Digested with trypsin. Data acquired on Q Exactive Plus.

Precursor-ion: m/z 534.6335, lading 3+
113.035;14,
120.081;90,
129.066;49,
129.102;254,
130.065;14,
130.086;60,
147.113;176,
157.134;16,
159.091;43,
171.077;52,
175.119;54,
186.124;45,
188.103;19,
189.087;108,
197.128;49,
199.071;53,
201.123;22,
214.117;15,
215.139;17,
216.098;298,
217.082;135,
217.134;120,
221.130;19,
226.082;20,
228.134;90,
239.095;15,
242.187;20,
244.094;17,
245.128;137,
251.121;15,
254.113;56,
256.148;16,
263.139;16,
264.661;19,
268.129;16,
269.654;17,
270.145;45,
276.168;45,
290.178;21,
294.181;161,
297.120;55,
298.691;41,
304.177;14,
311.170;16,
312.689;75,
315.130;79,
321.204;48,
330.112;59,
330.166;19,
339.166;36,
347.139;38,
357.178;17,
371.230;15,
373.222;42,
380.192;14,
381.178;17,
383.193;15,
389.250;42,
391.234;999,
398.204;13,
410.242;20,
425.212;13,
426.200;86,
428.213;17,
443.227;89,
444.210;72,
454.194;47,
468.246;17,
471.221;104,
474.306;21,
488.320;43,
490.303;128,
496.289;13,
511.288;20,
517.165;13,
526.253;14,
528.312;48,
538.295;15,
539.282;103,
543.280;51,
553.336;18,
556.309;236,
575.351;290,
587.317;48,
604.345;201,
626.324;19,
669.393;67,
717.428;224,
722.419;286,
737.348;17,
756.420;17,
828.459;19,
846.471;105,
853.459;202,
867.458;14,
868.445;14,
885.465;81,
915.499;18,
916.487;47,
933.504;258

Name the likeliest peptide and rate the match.
IKENALSELNVPFK
Confidence: very high, 99%

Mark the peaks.
120.08 Imm-F, 129.10 y1-18, 130.09 y1-17, 147.11 y1, 186.12 int. NV-28, 189.09 int. SE-28, 197.13 int. VP, 199.07 int. SE-18, 201.12 int. LS, 214.12 int. NV, 217.08 int. SE, 217.13 int. PF-28, 226.08 int. EN-18, 228.13 int. LN, 242.19 b2, 244.09 int. EN, 245.13 int. PF, 269.65 b5-18^2, 270.15 b5-17^2, 294.18 y2, 297.12 int. ENA-18, 311.17 int. NVP, 315.13 int. ENA, 330.17 int. LSE, 339.17 int. ELN-18, 357.18 int. ELN, 371.23 b3, 373.22 y3-18, 391.23 y3, 428.21 int. ENAL, 443.23 int. KENA, 444.21 int. SELN, 468.25 b4-17, 490.30 y4, 528.31 a5, 538.30 b5-18, 539.28 b5-17, 556.31 b5, 587.32 y5-17, 604.35 y5, 669.39 b6, 717.43 y6, 756.42 b7, 828.46 y7-18, 846.47 y7, 867.46 b8-18, 868.45 b8-17, 885.47 b8, 915.50 y8-18, 933.50 y8
Looks chimeric with: TNMFSVITR (2+, m/z 534.78): 175.12 y1, 216.10 b2, 276.17 y2, 347.14 b3, 389.25 y3, 488.32 y4, 575.35 y5, 722.42 y6, 853.46 y7